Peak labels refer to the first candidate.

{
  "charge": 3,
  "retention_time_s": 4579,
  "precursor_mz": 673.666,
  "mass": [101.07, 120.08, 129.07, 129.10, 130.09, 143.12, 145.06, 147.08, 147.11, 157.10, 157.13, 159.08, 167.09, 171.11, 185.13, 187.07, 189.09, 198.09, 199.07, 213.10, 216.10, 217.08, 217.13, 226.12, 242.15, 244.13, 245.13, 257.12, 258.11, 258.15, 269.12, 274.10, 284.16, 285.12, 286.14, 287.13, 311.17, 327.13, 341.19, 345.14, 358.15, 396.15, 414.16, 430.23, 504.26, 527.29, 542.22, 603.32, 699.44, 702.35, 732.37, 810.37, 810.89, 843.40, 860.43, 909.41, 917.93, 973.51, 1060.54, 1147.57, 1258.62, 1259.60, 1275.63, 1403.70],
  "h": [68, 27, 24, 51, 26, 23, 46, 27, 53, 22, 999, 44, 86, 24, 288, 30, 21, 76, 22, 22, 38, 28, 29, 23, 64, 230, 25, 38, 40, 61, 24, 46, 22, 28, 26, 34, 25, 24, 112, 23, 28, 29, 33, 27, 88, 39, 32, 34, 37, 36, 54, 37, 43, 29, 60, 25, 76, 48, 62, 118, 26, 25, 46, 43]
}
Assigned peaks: y1 (147.11); y2 (341.19); y3 (504.26); y4 (603.32); y5 (732.37); y6 (860.43); y7 (973.51); y8 (1060.54); y9 (1147.57); y10 (1275.63); y12 (1403.70); y12++ (702.35); y17++ (917.93); b2 (185.13); b3 (242.15); y1-H2O (129.10); y1-NH3 (130.09); y6-NH3 (843.40); y17-NH3++ (909.41); b4-H2O (311.17); a2 (157.13); int. GA (129.07); int. IG-CO (143.12); int. GS (145.06); int. SA (159.08); int. IG (171.11); int. EG (187.07); int. SE-CO (189.09); int. QS-H2O (198.09); int. SE-H2O (199.07); int. QS (216.10); int. SE (217.08); int. GAQ (257.12); int. QE (258.11); int. IGS (258.15); int. AQS-H2O (269.12); int. SEG (274.10); int. AQS (287.13); int. ASEG (345.14); int. YH(cam) (358.15); immonium Q (101.07)
Ranked matches:
1. AIGSASEGAQSSLQEVYH(cam)K: fairly confident, 90%
Molecular formula: C85H135N25O32
Monoisotopic mass: 2017.9705 Da
Bonds covered: 13 of 18
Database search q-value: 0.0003
Protein: Proteasome subunit alpha type-5 (PSMA5, P28066)
Residues: 169-187
Precursor neutral mass: 2017.976 Da

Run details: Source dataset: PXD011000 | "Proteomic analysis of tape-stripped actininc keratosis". The sample was prepared from Homo sapiens. Sample details: material: skin stratum corneum (tape strip); clinical group: actinic keratosis lesion. The enzyme used for digestion was trypsin. The fragmentation method was HCD, and the measurements were made on Q Exactive.